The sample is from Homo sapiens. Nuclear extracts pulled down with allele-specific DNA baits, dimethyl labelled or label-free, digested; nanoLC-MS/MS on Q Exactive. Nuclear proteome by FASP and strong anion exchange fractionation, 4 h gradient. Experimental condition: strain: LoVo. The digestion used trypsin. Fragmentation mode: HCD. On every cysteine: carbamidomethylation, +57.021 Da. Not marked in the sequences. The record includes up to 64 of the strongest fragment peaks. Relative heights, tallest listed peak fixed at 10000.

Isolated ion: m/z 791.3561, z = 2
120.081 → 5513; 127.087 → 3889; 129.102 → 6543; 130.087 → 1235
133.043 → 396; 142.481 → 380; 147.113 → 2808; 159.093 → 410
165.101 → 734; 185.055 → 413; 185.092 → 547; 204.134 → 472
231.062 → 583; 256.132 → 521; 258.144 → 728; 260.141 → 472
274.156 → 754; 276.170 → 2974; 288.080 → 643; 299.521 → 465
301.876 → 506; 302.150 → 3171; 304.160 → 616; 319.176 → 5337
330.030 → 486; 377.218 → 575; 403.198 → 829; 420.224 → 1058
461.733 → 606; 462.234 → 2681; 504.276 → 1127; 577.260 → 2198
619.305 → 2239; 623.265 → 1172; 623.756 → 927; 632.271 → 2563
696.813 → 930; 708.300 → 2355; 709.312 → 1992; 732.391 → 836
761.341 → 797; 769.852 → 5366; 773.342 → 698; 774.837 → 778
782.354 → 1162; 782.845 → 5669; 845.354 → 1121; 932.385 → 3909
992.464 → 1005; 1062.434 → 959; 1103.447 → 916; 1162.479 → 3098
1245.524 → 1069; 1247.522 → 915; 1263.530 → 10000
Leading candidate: (carb)-FKTTESHMDWEK, probability 98%
PTMs: carbamylation on the N-terminus
Monoisotopic mass: 1580.6929 Da
Mass error: +3.0 ppm
Protein's organism: Homo sapiens
Order not shown by the fragments: F1-K2, T4-E5, W10-E11
Fragment matches:
147.113	y1
462.234	y3
577.260	y4
708.300	y5
845.354	y6
932.385	y7
1162.479	y9
1263.530	y10
632.271	y10++
319.176	b2
420.224	b3
129.102	y1-H2O
130.087	y1-NH3
258.144	y2-H2O
1245.524	y10-H2O
623.265	y10-H2O++
623.756	y10-NH3++
302.150	b2-NH3
403.198	b3-NH3
1103.447	b9-NH3
782.354	prec-H2O++
782.845	prec-NH3++
120.081	Imm-F
159.093	Imm-W